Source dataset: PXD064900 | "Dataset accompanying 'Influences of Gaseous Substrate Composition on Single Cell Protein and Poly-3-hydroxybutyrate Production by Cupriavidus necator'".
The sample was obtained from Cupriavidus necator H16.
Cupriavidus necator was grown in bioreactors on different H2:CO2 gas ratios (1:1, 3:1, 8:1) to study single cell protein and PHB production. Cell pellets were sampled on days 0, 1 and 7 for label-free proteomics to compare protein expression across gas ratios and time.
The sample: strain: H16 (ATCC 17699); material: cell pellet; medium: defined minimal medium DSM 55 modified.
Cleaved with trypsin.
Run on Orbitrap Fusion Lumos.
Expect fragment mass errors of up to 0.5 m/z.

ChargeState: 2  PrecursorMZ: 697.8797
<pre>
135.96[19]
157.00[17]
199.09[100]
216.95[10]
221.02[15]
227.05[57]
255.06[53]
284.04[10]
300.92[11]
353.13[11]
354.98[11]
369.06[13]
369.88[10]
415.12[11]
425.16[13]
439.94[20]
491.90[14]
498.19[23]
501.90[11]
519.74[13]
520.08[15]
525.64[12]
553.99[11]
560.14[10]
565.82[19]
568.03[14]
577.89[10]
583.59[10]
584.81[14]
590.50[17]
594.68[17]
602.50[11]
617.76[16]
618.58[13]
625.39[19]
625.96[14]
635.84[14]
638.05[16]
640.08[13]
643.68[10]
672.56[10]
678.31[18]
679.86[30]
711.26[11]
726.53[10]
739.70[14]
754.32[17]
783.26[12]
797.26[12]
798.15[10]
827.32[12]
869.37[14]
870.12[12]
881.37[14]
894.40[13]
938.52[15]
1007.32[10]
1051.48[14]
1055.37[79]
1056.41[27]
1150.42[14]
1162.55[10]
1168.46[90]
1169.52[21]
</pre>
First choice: IILGEDEGTLVHV 99%
Modified residues: none; Elemental formula: C62H103N15O21; Calculated monoisotopic mass: 1393.7453 Da; Precursor mass error: -0.3 ppm; Matched intensity: 44%; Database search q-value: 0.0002; Protein match: Uridylate kinase (pyrH, Q0KA18); Protein positions: 224-236; Protein's organism: Cupriavidus necator; Precursor neutral mass: 1393.745 Da; Residues whose order the peaks leave open: G4-E5, T9-V11, H12-V13
Assigned peaks:
ion	m/z
a2	199.09
b2	227.05
y2	255.06
a5	498.19
y11^2	584.81
y6	625.39
y7	754.32
b8	827.32
y8	869.37
y10	1055.37
y10 13C	1056.41
y11	1168.46
y11 13C	1169.52